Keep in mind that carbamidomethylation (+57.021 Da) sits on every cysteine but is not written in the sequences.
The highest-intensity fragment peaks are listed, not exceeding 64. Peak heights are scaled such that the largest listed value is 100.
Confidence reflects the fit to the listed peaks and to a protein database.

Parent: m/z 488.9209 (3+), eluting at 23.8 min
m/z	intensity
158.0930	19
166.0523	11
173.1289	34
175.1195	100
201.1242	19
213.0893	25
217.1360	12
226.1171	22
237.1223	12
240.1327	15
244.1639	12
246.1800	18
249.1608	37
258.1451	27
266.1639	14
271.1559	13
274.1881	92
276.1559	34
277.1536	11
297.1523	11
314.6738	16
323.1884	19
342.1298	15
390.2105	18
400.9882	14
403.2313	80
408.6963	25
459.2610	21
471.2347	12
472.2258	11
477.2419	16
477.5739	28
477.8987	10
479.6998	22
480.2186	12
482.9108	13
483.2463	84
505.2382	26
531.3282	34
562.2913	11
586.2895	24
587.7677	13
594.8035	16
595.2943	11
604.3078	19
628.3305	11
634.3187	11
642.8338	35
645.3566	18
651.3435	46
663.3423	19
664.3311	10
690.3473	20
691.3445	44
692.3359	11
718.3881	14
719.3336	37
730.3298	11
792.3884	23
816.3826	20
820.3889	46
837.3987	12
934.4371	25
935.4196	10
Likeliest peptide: YLREEENKEVR
Estimated confidence: 99%
PTMs: none | Precursor mass error: +2.7 ppm | Cleavages seen: 9 of 10 | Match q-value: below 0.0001
Ion assignments: 158.0930 (y1-NH3); 175.1195 (y1); 240.1327 (internal-KE-H2O); 249.1608 (a2); 258.1451 (internal-KE); 266.1639 (y4 2+); 274.1881 (y2); 277.1536 (b2); 314.6738 (y5-NH3 2+); 323.1884 (y5 2+); 403.2313 (y3); 482.9108 (precursor-H2O 3+); 483.2463 (precursor-NH3 3+); 531.3282 (y4); 562.2913 (b4); 586.2895 (y9-NH3 2+); 587.7677 (b9-NH3 2+); 594.8035 (y9 2+); 628.3305 (y5-NH3); 642.8338 (y10-NH3 2+); 645.3566 (y5); 651.3435 (y10 2+); 691.3445 (b5); 792.3884 (a6); 820.3889 (b6); 934.4371 (b7)
Probably mixed in: CPDVDTNR, 2+, precursor 488.71. Ions: 390.2105 (y3); 505.2382 (y4); 604.3078 (y5); 719.3336 (y6); 816.3826 (y7)

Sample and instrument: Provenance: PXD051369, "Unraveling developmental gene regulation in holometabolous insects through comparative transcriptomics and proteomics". The sample was obtained from Bombyx mori. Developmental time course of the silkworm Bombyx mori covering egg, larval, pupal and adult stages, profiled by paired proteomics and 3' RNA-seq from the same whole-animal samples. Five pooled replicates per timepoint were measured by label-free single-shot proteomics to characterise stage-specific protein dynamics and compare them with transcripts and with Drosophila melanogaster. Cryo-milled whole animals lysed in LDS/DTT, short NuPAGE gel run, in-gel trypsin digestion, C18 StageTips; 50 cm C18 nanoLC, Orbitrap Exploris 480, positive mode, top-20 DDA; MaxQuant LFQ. Conditions of this sample: material: whole animal; time: pupa, day 3 post-pupation; stage: pupa. enzyme=trypsin. Mass spectrometer: Orbitrap Exploris 480. Fragmentation method: HCD.